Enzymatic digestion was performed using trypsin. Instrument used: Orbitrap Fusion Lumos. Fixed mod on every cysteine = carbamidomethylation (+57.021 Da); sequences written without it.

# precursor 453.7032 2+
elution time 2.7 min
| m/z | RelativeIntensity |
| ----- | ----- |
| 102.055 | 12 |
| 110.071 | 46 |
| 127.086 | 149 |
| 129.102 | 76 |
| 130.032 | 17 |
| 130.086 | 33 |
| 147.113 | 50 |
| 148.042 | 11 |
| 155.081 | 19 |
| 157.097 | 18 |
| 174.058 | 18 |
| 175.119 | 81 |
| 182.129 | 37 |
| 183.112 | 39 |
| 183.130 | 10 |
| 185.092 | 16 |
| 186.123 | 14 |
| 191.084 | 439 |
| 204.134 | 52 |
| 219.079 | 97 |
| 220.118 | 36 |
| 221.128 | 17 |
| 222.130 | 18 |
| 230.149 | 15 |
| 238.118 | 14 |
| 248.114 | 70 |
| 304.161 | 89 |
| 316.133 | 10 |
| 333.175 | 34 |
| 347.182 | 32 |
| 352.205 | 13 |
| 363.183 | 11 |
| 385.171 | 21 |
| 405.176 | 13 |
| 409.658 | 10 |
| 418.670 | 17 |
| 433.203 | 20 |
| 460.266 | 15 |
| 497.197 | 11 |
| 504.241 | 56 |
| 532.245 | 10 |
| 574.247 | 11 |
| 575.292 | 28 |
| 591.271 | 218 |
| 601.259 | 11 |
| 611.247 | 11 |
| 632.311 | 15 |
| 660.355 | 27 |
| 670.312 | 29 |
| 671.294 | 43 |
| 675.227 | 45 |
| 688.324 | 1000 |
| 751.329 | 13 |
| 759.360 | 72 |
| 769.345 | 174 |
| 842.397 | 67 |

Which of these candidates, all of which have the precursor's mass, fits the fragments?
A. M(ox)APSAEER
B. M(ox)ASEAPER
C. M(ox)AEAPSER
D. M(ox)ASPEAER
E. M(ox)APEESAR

Choice A, M(ox)APSAEER. Compare the matched b and y ions: 9 for A, 5 for B, 5 for C, 6 for D and 6 for E.

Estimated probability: 0.99
Fragment annotation:
102.055: imm(E)
155.081: b2-CH4SO
157.097: int PS-CO
175.119: y1
185.092: int PS
191.084: a2
219.079: b2
304.161: y2
316.133: b3
385.171: int PSAE
433.203: y3
504.241: y4
574.247: y5-NH3
591.271: y5
670.312: y6-H2O
671.294: y6-NH3
688.324: y6
759.360: y7